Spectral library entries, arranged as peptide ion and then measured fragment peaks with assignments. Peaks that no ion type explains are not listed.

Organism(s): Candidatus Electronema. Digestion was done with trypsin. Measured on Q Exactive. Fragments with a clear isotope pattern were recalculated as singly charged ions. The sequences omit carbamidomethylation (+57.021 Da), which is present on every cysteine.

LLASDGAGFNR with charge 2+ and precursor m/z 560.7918
<pre>
(86.097, 100%) Imm-L/I
(87.056, 2%) Imm-N
(120.081, 20%) Imm-F
(131.081, 2%) internal AS-CO
(157.133, 6%) internal LA-CO
(158.091, 2%) y1-NH3
(159.076, 3%) internal AS
(175.119, 17%) y1
(185.128, 3%) internal LA
(186.087, 2%) internal GAG
(199.180, 49%) a2
(227.175, 26%) b2
(493.252, 5%) y4
(621.308, 36%) y6
(736.327, 3%) y7
(823.365, 12%) y8
(894.398, 27%) y9
</pre>
Posterior probability: 99%

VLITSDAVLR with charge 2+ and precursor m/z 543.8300
<pre>
(86.097, 100%) Imm-L/I
(88.040, 2%) Imm-D
(143.118, 5%) internal AV-CO
(158.092, 2%) y1-NH3
(171.113, 3%) internal AV
(175.119, 20%) y1
(185.165, 45%) a2
(187.071, 4%) internal DA
(187.143, 8%) internal IT-CO
(197.128, 4%) internal IT-H2O
(199.180, 8%) internal LI-CO
(213.159, 28%) b2
(215.139, 6%) internal IT
(227.174, 4%) internal LI
(271.176, 2%) y2-NH3
(274.101, 1%) internal SDA
(286.138, 1%) internal DAV
(288.202, 2%) y2
(375.149, 2%) internal TSDA
(458.308, 17%) y4
(573.335, 3%) y5
(660.365, 20%) y6
(761.415, 39%) y7
(874.498, 26%) y8
</pre>
Posterior probability: 99%

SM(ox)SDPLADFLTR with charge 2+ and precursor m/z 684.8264
<pre>
(120.081, 19%) Imm-F
(158.092, 2%) y1-NH3
(171.076, 11%) b2-CH4SO
(175.119, 16%) y1
(235.074, 27%) b2
(258.108, 5%) b3-CH4SO
(276.165, 4%) y2
(282.179, 2%) internal PLA
(322.105, 5%) b3
(373.133, 4%) b4-CH4SO
(397.210, 7%) internal DPLA
(419.122, 4%) b4-H2O
(437.132, 5%) b4
(536.319, 33%) y4
(544.273, 3%) internal PLADF
(651.343, 8%) y5
(722.383, 17%) y6
(835.458, 7%) y7
(932.518, 100%) y8
(1047.539, 3%) y9
(1134.566, 16%) y10
</pre>
Posterior probability: 99%

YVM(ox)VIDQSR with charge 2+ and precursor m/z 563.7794
<pre>
(84.045, 20%) Imm-Q-NH3
(86.097, 100%) Imm-L/I
(101.071, 10%) Imm-Q
(136.075, 100%) Imm-Y
(158.092, 4%) y1-NH3
(175.118, 30%) y1
(219.115, 7%) internal VM(ox)-CO
(235.143, 51%) a2
(244.091, 4%) internal DQ
(247.109, 6%) internal VM(ox)
(263.138, 5%) b2
(390.208, 21%) y3
(410.173, 10%) b3
(505.236, 13%) y4
(618.317, 23%) y5
(717.389, 21%) y6
(800.418, 25%) y7-CH4SO
(864.419, 6%) y7
</pre>
Posterior probability: 99%

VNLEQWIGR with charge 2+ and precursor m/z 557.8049
<pre>
(84.045, 11%) Imm-E-H2O
(86.097, 100%) Imm-L/I
(87.056, 3%) Imm-N
(101.071, 8%) Imm-Q
(102.055, 6%) Imm-E
(143.118, 8%) internal IG-CO
(158.091, 4%) y1-NH3
(159.091, 3%) Imm-W
(171.113, 2%) internal IG
(175.119, 16%) y1
(186.124, 2%) a2
(197.091, 4%) b2-NH3
(200.138, 4%) internal NL-CO
(214.118, 23%) b2
(215.139, 4%) internal LE-CO
(228.134, 2%) internal NL
(232.140, 5%) y2
(243.133, 1%) internal LE
(345.222, 4%) y3
(531.300, 7%) y4
(659.358, 12%) y5
(788.400, 8%) y6
(901.484, 5%) y7
</pre>
Posterior probability: 99%